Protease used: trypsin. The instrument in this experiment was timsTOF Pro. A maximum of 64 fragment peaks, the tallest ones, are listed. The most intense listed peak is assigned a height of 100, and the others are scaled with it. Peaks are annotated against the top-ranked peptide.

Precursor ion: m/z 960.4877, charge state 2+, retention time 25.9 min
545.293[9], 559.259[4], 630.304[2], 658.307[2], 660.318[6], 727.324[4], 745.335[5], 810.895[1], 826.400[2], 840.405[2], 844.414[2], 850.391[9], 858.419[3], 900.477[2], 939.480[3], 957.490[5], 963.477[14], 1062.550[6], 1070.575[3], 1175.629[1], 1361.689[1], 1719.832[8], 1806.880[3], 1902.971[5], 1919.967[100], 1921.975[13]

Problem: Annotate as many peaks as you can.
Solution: 545.293: y5; 660.318: y6; 850.391: y7; 963.477: y8; 1062.550: y9; 1175.629: y10; 1361.689: y12; 810.895: y15^2; 1719.832: y16; 1806.880: y17; 630.304: b7; 745.335: b8; 858.419: b9; 957.490: b10; 1070.575: b11; 727.324: b8-H2O; 840.405: b9-H2O; 939.480: b10-H2O; 1919.967: p

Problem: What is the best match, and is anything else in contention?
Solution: ISVGSDADLVIW(kyn)DPDSVK, probability 0.90

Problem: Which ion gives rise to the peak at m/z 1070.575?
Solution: The peak at m/z 1070.575 comes from b11, that is, the first 11 residues (ISVGSDADLVI), charge 1+.

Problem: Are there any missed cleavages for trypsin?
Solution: Zero missed sites.

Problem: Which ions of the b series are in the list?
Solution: b7, b8, b9, b10 and b11.

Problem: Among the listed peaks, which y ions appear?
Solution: y5, y6, y7, y8, y9, y10, y12, y15, y16 and y17.